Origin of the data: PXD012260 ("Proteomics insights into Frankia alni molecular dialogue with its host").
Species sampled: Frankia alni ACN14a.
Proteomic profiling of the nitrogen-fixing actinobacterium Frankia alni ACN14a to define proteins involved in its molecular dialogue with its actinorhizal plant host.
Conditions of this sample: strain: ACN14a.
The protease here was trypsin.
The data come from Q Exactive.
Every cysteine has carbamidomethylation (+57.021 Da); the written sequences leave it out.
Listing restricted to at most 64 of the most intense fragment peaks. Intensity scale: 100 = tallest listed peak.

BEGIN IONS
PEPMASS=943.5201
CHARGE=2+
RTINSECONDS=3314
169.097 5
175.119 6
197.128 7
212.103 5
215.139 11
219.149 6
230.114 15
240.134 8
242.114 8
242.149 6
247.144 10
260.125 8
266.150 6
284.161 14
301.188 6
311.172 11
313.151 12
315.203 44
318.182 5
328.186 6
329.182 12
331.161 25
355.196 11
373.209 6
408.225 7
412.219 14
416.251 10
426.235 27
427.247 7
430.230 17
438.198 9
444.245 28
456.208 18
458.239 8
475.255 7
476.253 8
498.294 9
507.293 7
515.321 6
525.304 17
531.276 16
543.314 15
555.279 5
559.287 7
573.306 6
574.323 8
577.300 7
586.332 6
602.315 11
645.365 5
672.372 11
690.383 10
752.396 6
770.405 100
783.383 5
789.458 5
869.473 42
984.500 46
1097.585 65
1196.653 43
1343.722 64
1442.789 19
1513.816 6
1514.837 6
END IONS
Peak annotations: y3 +PAK at 315.203 | y5 +SE at 531.276 | y6 +A at 602.315 | y8 +PA at 770.405 | y9 +V at 869.473 | y10 +D at 984.500 | y11 +I at 1097.585 | y12 +V at 1196.653 | y13 +F at 1343.722 | y15 +AV at 1513.816 | b2 +LT at 215.139 | b4 +SA at 373.209 | b5 +A at 444.245 | b6 +V at 543.314 | b7 +F at 690.383 | b8 +V at 789.458 | b15 at 1442.789 | y8-18 at 752.396 | b2-18 at 197.128 | b3-18 at 284.161 | b4-18 at 355.196 | b5-18 at 426.235 | b6-18 at 525.304 | a5 at 416.251 | a6 at 515.321 | internal PA at 169.097 | internal SAA-18 at 212.103 | internal VF-28 at 219.149 | internal SAA at 230.114 | internal PAA at 240.134 | internal TSA-18 at 242.114 | internal AAV at 242.149 | internal VF at 247.144 | internal TSA at 260.125 | internal AVF at 318.182 | internal VID at 328.186 | internal SAAV at 329.182 | internal TSAA at 331.161 | internal PAASE at 456.208 | internal FVID at 475.255
Putative peptide: LTSAAVFVIDVPAASEPAK
ID confidence: 0.99
Runners-up: nothing close
Modifications: none
Calculated monoisotopic mass: 1885.0197 Da
Precursor mass error: +3.2 ppm
Matched intensity: 80%
Bonds covered: 13 of 18
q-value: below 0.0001
Source protein: Branched-chain amino acid ABC transporter, amino acid-binding protein (FRAAL3527, Q0RJZ0)
Protein positions: 212-230
Taxon: Frankia alni
Neutral mass: 1885.026 Da
Stretches of unproven order: L1-T2, S3-A4, P12-A13, P17-K19